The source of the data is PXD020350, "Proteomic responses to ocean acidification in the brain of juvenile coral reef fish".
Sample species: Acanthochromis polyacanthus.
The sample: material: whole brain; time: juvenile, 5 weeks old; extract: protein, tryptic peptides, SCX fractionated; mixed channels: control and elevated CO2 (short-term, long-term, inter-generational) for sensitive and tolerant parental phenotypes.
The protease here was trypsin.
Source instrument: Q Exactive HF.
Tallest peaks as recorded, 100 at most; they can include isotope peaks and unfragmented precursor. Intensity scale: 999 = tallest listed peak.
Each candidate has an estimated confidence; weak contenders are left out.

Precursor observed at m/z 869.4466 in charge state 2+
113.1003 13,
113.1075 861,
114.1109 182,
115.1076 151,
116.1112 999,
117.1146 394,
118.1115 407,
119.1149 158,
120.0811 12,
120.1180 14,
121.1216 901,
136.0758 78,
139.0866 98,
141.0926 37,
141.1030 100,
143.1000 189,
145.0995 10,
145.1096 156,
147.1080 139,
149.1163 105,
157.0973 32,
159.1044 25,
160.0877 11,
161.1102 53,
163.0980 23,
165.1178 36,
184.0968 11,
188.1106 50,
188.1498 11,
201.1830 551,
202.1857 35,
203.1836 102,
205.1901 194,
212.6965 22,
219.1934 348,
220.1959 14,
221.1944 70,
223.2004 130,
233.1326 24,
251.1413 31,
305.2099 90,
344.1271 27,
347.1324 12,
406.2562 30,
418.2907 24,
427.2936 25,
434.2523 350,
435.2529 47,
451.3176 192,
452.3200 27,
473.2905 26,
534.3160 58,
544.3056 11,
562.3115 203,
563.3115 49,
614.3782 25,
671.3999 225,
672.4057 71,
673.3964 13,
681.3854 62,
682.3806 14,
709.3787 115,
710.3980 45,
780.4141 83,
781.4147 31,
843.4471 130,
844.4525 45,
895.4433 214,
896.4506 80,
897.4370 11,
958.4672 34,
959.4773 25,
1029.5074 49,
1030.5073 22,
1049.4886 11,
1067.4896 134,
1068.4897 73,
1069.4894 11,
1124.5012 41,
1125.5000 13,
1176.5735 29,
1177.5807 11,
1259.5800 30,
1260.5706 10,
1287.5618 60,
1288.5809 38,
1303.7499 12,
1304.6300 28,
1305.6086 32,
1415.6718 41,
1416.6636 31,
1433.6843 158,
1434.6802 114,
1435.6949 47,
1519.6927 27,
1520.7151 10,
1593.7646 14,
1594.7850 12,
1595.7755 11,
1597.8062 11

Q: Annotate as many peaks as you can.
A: y1 +K(+304.21) (451.3176), y2 +Y (614.3782), y3 +G (671.3999), y5 +GD (843.4471), y6 +D (958.4672), y7 +A (1029.5074), y8 +F (1176.5735), y9 +Q (1304.6300), b1 +(+304.21)-E (434.2523), b2 +Q (562.3115), b3 +F (709.3787), b4 +A (780.4141), b5 +D (895.4433), b7 +GD (1067.4896), b8 +G (1124.5012), b9 +Y (1287.5618), b2-H2O (544.3056), b7-H2O (1049.4886), a1 (406.2562), a2 (534.3160), a3 (681.3854), a9 (1259.5800), imm(Y) (136.0758), tag ion (305.2099), tag reporter (113.1075), tag reporter (114.1109), tag reporter (115.1076), tag reporter (116.1112), tag reporter (117.1146), tag reporter (118.1115), tag reporter (119.1149), tag reporter (120.1180), tag reporter (121.1216), b1 13C (435.2529), y1 13C (452.3200), b2 13C (563.3115), y3 13C (672.4057), b4 13C (781.4147), y5 13C (844.4525), b5 13C (896.4506), y6 13C (959.4773), y7 13C (1030.5073), b7 13C (1068.4897), b7 13C2 (1069.4894), b8 13C (1125.5000), y8 13C (1177.5807)

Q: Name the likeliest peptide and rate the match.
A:
* (+304.21)-EQFADGDGYK(+304.21) [high]

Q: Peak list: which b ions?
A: b1, b2, b3, b4, b5, b7, b8 and b9.

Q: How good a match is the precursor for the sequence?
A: By calculation the m/z is 869.4488, which means an error of -2.6 ppm.

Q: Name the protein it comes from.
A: Calreticulin (A0A3Q1EEC0), residues 26 to 35; it is shared, with other genes numbering 1.